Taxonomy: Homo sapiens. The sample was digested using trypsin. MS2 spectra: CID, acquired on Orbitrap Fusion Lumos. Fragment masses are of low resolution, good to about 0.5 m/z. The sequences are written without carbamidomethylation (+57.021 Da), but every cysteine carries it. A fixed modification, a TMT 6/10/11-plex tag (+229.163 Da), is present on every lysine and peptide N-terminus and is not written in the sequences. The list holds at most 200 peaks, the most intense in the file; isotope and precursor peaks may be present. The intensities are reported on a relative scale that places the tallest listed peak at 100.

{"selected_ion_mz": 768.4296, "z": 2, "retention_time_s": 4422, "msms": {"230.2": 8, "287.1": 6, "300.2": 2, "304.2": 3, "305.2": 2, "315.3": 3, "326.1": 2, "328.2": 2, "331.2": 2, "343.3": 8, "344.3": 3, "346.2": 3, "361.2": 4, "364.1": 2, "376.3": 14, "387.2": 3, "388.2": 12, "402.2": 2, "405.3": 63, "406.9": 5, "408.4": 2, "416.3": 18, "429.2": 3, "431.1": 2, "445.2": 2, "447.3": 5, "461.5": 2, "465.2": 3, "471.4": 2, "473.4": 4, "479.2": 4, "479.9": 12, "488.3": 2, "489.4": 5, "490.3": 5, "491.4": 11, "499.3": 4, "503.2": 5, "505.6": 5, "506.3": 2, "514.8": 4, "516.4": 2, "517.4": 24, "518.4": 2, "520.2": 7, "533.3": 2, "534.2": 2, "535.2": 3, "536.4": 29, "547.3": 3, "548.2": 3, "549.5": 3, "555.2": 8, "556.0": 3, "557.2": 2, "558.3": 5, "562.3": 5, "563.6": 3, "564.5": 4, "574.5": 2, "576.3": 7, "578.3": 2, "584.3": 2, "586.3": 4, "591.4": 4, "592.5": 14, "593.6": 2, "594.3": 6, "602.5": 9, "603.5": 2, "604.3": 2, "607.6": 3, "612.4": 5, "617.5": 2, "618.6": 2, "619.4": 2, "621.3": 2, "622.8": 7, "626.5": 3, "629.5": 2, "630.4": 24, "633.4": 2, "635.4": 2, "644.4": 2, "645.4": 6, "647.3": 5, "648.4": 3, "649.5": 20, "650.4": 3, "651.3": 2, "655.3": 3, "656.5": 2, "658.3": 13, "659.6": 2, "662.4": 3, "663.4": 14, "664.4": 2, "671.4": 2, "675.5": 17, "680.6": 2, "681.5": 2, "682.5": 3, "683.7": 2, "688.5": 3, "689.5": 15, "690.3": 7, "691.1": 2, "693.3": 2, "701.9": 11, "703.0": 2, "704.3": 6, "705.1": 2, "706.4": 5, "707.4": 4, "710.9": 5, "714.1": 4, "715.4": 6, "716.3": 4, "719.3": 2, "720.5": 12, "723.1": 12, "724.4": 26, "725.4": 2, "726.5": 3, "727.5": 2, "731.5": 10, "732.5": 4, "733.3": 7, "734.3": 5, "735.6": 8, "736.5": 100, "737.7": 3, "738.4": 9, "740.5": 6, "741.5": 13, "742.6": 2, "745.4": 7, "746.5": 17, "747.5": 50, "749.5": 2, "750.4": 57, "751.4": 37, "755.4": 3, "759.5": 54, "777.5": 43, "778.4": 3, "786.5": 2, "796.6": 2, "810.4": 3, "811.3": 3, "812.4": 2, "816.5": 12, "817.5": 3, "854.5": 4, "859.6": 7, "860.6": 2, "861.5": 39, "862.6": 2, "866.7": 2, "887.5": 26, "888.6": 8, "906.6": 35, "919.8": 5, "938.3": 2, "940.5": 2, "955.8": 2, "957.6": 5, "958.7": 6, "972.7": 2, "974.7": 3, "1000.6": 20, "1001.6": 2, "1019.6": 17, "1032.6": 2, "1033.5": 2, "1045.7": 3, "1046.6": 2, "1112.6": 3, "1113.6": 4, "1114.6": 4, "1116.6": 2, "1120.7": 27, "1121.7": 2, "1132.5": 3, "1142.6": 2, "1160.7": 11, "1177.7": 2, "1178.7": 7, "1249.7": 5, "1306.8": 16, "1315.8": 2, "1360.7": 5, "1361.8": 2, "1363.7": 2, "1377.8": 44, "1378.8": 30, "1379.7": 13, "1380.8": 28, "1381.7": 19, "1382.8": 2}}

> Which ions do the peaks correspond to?
376.3 -> y1, 388.2 -> a2, 416.3 -> b2, 489.4 -> a3, 499.3 -> b3-H2O, 517.4 -> b3, 536.4 -> y2, 602.5 -> a4, 612.4 -> b4-H2O, 630.4 -> b4, 649.5 -> y3, 650.4 -> y3+i, 720.5 -> y4, 731.5 -> a5, 741.5 -> b5-H2O, 742.6 -> b5-H2O+i, 759.5 -> precursor-H2O²⁺, 777.5 -> y5, 778.4 -> y5+i, 816.5 -> b6, 817.5 -> b6+i, 887.5 -> b7, 906.6 -> y6, 1000.6 -> b8, 1019.6 -> y7, 1120.7 -> y8, 1121.7 -> y8+i, 1160.7 -> b9, 1249.7 -> y9

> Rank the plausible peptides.
GETIEGALCK
Estimated probability: 0.99
Not ruled out: nothing close

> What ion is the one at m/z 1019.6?
The signal at m/z 1019.6 is annotated y7: the last 7 residues (IEGALCK), charge 1+.